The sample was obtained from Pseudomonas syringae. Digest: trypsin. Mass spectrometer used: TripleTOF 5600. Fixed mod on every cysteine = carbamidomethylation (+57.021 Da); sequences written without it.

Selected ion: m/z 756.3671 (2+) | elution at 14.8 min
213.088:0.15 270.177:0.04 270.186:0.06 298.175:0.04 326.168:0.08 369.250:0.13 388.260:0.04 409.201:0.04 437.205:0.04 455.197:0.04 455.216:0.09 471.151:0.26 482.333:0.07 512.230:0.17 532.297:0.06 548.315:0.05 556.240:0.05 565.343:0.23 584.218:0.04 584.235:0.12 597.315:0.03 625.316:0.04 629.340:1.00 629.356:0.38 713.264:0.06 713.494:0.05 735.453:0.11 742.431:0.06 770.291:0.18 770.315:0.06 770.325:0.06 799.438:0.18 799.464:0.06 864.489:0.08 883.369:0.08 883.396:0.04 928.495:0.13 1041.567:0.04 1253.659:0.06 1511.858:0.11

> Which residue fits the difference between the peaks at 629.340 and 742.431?
A difference of 113.091 is observed; it matches leucine or isoleucine (L/I), residue mass 113.084.

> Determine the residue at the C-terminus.
R, arginine.

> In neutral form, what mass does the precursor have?
Computed: 1510.720 Da. Method: (m/z − 1.00728) × 2.

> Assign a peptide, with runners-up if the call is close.
[Gln->pyro-Glu]-QM[Oxidation]PDLEGLPPM[Oxidation]LR, 99%

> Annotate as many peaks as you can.
532.297 → y4
629.340 → y5 +P
742.431 → y6 +L
799.438 → y7 +G
928.495 → y8 +E
1041.567 → y9 +L
1253.659 → y11 +PD
471.151 → b4
584.235 → b5 +L
713.264 → b6 +E
770.291 → b7 +G
883.396 → b8 +L
565.343 → y5-CH4SO
735.453 → y7-CH4SO
864.489 → y8-CH4SO
556.240 → a5
213.088 → internal PD
326.168 → internal PDL
512.230 → internal PDLEG
625.316 → internal PDLEGL

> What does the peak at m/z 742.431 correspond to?
It is y6 at m/z 742.431: the last 6 residues (LPPMLR), charge 1+.